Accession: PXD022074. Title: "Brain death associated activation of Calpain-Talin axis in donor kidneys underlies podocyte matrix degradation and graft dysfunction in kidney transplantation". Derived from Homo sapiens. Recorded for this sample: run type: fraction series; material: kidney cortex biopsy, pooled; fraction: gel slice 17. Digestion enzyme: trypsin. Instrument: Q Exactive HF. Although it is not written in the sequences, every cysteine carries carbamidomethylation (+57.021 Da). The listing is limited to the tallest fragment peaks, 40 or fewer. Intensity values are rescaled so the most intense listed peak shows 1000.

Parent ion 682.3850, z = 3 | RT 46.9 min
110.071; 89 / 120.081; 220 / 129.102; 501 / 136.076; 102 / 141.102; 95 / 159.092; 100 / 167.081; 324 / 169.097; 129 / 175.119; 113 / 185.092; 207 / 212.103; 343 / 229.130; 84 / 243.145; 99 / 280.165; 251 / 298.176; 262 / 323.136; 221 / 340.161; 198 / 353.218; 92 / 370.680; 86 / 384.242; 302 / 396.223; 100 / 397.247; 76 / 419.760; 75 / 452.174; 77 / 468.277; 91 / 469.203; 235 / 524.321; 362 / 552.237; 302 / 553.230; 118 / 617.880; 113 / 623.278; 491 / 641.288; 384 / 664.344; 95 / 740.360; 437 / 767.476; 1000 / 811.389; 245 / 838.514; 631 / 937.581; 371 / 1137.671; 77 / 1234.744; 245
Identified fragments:
| m/z | ion |
|---|---|
| 767.48 | y7 |
| 384.24 | y7(2+) |
| 838.51 | y8 +A |
| 419.76 | y8(2+) |
| 937.58 | y9 +V |
| 1234.74 | y12 +PSL |
| 617.88 | y12(2+) |
| 212.10 | b2 +[Delta:H(2)C(2)]-QG |
| 340.16 | b3 +Q |
| 469.20 | b4 +E |
| 641.29 | b6 +TA |
| 740.36 | b7 +V |
| 811.39 | b8 +A |
| 129.10 | y1-H2O |
| 323.14 | b3-NH3 |
| 452.17 | b4-NH3 |
| 552.24 | b5-H2O |
| 553.23 | b5-NH3 |
| 623.28 | b6-H2O |
| 141.10 | int. AP-CO |
| 167.08 | int. PS-H2O |
| 169.10 | int. AP |
| 185.09 | int. PS |
| 243.15 | int. NK |
| 280.17 | int. PSL-H2O |
| 298.18 | int. PSL |
| 353.22 | int. APAL |
| 396.22 | int. PALN |
| 397.25 | int. PSLV |
| 524.32 | int. PALNK |
Rank 1: [Delta:H(2)C(2)]-QGQETAVAPSLVAPALNKPK - weak
Neutral mass: 2044.133 Da